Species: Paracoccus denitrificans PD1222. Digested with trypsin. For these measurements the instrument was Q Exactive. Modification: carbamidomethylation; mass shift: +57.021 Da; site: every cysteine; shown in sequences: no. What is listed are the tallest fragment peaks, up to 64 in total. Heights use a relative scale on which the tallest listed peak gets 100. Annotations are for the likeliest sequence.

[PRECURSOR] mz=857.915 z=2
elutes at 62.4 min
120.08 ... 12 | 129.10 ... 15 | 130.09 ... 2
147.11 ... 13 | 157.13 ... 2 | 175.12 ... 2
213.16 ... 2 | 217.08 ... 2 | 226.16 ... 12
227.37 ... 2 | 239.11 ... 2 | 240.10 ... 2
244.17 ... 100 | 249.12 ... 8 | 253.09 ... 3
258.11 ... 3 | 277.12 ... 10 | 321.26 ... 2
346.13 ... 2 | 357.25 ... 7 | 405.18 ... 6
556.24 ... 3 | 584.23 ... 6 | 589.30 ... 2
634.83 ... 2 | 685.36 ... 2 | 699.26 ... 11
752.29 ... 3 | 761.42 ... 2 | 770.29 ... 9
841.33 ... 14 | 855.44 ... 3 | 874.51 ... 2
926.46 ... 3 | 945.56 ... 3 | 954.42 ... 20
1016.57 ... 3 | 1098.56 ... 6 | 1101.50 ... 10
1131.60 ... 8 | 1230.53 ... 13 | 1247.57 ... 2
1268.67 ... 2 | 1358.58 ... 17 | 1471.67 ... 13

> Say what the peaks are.
147.11: y1 +K; 244.17: y2 +P; 357.25: y3 +I; 761.42: y6 +FEQ; 874.51: y7 +L; 945.56: y8 +A; 1016.57: y9 +A; 1131.60: y10 +D; 1268.67: y11 +H; 634.83: y11(2+); 685.36: y12(2+) +T; 217.08: b2 +TD; 346.13: b3 +E; 584.23: b5 +TH; 699.26: b6 +D; 770.29: b7 +A; 841.33: b8 +A; 954.42: b9 +L; 1101.50: b10 +F; 1230.53: b11 +E; 1358.58: b12 +Q; 1471.67: b13 +I; 129.10: y1-H2O; 130.09: y1-NH3; 226.16: y2-H2O; 752.29: b7-H2O; 556.24: a5; 239.11: internal-TH; 240.10: internal-EQ-H2O; 249.12: internal-FE-CO; 253.09: internal-HD; 258.11: internal-EQ; 277.12: internal-FE; 405.18: internal-FEQ; 120.08: imm(F)

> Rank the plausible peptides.
TDETHDAALFEQIPK
Probability correct: 0.99